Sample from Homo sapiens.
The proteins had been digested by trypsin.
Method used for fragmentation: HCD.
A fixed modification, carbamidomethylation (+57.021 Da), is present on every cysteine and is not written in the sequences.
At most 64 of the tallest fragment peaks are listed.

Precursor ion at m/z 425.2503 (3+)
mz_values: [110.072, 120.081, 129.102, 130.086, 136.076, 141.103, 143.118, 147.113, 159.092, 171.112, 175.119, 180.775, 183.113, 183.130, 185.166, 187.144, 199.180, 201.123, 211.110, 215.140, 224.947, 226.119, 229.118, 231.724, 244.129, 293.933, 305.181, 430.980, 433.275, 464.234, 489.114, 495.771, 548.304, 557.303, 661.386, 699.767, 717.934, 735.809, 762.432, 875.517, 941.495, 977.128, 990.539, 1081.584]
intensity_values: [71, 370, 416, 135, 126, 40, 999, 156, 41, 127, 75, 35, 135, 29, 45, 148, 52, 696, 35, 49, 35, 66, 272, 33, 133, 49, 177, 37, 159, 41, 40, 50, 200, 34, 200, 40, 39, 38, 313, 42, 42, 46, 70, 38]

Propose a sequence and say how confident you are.
GLIDLTLDKSAK (almost certain, 99%)

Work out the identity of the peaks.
{"y1-H2O": 129.10, "y1-NH3": 130.09, "a2": 143.12, "y1": 147.11, "b2": 171.11, "internal LT-CO": 187.14, "y2-NH3": 201.12, "internal LT": 215.14, "internal ID": 229.12, "internal DK": 244.13, "y3": 305.18, "y4": 433.28, "y9++": 495.77, "y5": 548.30, "y6": 661.39, "y7": 762.43, "y8": 875.52, "y9": 990.54}

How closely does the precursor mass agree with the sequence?
The calculated m/z comes out at 425.2502, for an error of +0.1 ppm.

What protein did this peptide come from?
Interferon-related developmental regulator 1 (IFRD1, O00458), residues 86 to 97.